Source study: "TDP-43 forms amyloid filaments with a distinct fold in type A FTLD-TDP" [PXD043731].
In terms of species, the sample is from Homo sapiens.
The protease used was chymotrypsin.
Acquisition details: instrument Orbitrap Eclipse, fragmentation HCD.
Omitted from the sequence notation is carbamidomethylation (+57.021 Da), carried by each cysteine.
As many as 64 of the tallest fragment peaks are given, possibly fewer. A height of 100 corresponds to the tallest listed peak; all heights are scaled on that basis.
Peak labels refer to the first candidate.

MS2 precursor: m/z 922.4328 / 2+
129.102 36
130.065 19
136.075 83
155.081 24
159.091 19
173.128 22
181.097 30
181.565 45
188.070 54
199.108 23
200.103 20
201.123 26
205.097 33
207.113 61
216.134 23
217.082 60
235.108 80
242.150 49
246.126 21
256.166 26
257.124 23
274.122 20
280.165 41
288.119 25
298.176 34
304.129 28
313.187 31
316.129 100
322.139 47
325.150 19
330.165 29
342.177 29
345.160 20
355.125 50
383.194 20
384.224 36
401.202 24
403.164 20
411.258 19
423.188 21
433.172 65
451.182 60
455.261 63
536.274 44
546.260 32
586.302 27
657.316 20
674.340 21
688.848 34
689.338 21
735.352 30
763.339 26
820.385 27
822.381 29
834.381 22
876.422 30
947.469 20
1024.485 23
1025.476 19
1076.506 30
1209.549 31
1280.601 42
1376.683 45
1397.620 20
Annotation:
| m/z | ion |
|---|---|
| 136.075 | immonium Y |
| 159.091 | immonium W |
| 205.097 | y1 |
| 207.113 | a2 |
| 235.108 | b2 |
| 242.150 | internal IAG |
| 257.124 | internal AGQ |
| 288.119 | internal ASE |
| 304.129 | b3-H2O |
| 316.129 | y2-H2O |
| 322.139 | b3 |
| 330.165 | internal SEI |
| 401.202 | internal ASEI |
| 403.164 | internal CIE |
| 423.188 | a4 |
| 433.172 | b4-H2O |
| 451.182 | b4 |
| 546.260 | b5-H2O |
| 735.352 | y5 |
| 820.385 | b8 |
| 822.381 | y6 |
| 1024.485 | y8 |
| 1209.549 | y10 |
| 1280.601 | y11 |
| 1397.620 | b13 |
Hits: {"YASEIAGQTTSKCIEW": "99%"}
Mods: only the fixed ones | Bonds covered: 10 of 15 | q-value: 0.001 | Protein: Short/branched chain specific acyl-CoA dehydrogenase, mitochondrial (ACADSB, P45954) | Observed mass: 1842.851 Da